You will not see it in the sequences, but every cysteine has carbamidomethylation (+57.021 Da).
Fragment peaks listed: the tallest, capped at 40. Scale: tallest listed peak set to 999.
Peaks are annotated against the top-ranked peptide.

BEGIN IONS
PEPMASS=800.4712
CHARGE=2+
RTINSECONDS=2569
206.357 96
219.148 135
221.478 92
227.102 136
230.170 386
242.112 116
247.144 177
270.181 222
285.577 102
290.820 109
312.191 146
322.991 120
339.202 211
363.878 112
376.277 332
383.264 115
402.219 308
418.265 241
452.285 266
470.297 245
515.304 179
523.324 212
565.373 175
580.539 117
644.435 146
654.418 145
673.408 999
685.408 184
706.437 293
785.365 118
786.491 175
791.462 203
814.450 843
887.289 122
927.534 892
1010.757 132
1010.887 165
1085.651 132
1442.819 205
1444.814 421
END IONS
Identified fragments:
- 673.41: y6
- 786.49: y7
- 402.22: b3
- 814.45: b8
- 927.53: b9
- 791.46: prec-H2O^2+
- 270.18: internal VLG
- 383.26: internal VLGI
Suggested sequence: KICKGGAVLGILTNR
Confidence in the match: low, 60%

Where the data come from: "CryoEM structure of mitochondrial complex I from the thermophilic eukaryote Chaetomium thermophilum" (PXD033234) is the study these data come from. Sample species: Thermochaetoides thermophila. Recorded for this sample: material: purified mitochondrial complex I. Cleavage enzyme: trypsin. Acquisition: HCD on Orbitrap Fusion Lumos.